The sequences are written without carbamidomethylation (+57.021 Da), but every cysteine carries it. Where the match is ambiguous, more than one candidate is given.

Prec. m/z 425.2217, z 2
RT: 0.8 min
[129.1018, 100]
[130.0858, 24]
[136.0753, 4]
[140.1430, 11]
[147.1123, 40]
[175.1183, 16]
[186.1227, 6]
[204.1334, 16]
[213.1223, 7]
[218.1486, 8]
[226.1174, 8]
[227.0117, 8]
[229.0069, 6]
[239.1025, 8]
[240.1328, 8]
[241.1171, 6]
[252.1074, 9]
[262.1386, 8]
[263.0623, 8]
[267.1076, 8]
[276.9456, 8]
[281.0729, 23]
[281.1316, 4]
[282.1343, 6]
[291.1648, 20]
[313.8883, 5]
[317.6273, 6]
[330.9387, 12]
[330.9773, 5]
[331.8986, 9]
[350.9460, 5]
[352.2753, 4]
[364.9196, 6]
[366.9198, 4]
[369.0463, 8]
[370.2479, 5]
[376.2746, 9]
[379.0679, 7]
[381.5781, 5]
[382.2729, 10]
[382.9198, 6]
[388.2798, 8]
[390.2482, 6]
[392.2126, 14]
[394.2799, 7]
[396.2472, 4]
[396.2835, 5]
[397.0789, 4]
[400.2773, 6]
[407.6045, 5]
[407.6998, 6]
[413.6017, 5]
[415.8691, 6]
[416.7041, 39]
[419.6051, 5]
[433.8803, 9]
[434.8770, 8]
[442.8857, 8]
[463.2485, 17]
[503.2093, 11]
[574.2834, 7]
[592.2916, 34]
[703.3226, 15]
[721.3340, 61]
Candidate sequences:
1. KEEATSGK, 90%
Elemental formula: C34H60N10O15 | Precursor error: +5.7 ppm
Explained peaks:
- y1-H2O, 129.1018
- y7, 721.3340
- y1, 147.1123
- precursor-NH3++, 416.7041
- y6, 592.2916
- y1-NH3, 130.0858
- y3, 291.1648
- y5, 463.2485
- y2, 204.1334
- b7, 703.3226
- y4, 392.2126
- b2-H2O, 240.1328
- y6-H2O, 574.2834
- y2-H2O, 186.1227
- b2-NH3, 241.1171

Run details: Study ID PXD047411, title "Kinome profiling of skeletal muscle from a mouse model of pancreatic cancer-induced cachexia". Species of origin: Mus musculus. Recorded for this sample: strain: C57BL/6J; material: quadriceps muscle; extract: multiplexed kinase inhibitor bead enrichment. Enzymatic digestion was performed using trypsin. Fragmentation: HCD; instrument: Q Exactive HF.